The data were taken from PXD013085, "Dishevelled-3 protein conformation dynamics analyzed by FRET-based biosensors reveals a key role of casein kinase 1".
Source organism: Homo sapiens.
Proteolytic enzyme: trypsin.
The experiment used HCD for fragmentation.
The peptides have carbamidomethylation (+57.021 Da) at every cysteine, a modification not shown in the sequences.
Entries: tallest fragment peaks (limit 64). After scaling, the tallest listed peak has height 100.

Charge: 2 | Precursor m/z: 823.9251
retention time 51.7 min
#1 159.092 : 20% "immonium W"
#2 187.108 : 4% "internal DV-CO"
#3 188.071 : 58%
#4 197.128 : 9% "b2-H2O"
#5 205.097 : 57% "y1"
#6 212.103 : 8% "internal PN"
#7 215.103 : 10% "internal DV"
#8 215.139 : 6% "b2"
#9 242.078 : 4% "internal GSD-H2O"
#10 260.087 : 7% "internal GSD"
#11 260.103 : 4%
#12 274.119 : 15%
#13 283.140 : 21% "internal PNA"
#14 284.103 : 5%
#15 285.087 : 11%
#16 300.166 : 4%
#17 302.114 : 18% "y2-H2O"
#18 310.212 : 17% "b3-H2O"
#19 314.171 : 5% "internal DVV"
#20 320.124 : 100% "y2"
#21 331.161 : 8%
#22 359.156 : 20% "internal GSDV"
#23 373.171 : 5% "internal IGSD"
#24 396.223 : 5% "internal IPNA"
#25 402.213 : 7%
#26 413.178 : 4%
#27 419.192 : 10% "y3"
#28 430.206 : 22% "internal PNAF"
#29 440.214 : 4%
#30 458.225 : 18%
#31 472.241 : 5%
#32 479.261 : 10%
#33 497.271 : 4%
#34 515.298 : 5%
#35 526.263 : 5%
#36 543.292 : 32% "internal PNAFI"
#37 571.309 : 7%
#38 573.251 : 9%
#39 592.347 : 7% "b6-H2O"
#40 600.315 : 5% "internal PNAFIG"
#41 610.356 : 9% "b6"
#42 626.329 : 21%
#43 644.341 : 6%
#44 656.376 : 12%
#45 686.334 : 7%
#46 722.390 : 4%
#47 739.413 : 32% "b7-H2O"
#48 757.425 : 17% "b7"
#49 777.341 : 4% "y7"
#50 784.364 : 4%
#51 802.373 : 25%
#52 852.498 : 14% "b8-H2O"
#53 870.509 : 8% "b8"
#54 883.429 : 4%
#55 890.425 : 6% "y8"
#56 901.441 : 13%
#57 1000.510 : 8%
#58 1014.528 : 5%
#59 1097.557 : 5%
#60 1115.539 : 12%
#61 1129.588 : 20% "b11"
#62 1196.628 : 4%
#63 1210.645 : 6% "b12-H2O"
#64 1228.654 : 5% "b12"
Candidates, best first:
1. ITIPNAFIGSDVVDW 50%
2. ITIPNAFLGSDVVDW 50%
Measured neutral mass: 1645.836 Da